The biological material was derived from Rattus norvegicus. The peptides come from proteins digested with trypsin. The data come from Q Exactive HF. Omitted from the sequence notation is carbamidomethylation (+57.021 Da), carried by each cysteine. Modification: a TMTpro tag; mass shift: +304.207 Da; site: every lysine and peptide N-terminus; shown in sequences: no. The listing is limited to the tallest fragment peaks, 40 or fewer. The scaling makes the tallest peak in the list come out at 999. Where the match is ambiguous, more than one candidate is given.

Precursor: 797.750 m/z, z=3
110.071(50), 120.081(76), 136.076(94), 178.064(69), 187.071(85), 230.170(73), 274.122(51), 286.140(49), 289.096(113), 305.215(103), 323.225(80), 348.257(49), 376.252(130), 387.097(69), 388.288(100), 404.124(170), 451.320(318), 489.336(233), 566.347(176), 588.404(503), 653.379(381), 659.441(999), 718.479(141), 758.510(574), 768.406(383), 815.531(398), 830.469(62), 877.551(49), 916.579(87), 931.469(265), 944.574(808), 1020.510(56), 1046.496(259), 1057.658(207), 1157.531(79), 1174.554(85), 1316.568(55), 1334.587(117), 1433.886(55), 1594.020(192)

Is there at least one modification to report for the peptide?
No, none to report.

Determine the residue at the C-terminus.
Lysine, symbol K.

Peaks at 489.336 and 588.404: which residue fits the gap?
The peaks are 99.068 apart, matching valine (V) with residue mass 99.068.

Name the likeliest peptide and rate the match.
ALVAVGEICQDYDSDK
Confidence in the match: almost certain, 99%
Not ruled out: -

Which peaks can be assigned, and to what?
136.076 is imm. Y; 187.071 is internal-GE; 274.122 is internal-IC; 286.140 is internal-VGE; 289.096 is internal-CQ; 305.215 is intact tag; 348.257 is a1; 376.252 is b1; 404.124 is internal-CQD; 451.320 is y1; 489.336 is b2; 566.347 is y2; 588.404 is b3; 653.379 is y3; 659.441 is b4; 758.510 is b5; 768.406 is y4; 815.531 is b6; 916.579 is a7; 931.469 is y5; 944.574 is b7; 1046.496 is y6; 1057.658 is b8; 1157.531 is y7-NH3; 1174.554 is y7; 1316.568 is y8-H2O; 1334.587 is y8

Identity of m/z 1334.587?
mz=1334.587; ion=y8; description=the last 8 residues (CQDYDSDK), charge 1+

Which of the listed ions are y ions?
y1, y2, y3, y4, y5, y6, y7 and y8.

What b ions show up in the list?
b1, b2, b3, b4, b5, b6, b7 and b8.

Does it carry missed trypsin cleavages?
None present.